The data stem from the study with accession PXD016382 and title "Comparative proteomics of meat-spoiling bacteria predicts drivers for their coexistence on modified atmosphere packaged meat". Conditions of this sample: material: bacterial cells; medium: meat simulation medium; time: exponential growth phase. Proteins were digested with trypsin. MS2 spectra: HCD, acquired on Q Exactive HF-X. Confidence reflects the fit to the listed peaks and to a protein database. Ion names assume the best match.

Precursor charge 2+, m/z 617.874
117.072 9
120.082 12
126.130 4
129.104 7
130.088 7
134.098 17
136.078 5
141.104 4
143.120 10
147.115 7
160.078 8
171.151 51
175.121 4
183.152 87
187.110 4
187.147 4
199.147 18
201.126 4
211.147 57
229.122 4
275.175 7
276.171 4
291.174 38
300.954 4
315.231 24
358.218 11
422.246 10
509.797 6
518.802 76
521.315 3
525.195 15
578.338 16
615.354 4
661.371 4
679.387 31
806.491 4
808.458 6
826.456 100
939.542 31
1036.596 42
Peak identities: immonium F 120.082; y1-H2O+ 129.104; y1-NH3+ 130.088; y1+ 147.115; a2+ 171.151; int(PL-CO) 183.152; b2+ 199.147; y2-NH3+ 201.126; int(PL) 211.147; y3+ 275.175; int(PLF) 358.218; y4+ 422.246; y10-H2O++ 509.797; y10++ 518.802; y5+ 521.315; y6+ 578.338; int(PLFTGV) 615.354; y7-H2O+ 661.371; y7+ 679.387; y8+ 826.456; y9+ 939.542; y10+ 1036.596
Sequence: VVPLFTGVFGAK 0.99
PTMs: none
Matched intensity: 78%
Bonds covered: 9 of 11
Taxon: Brochothrix thermosphacta
Termini: one end was not made by the enzyme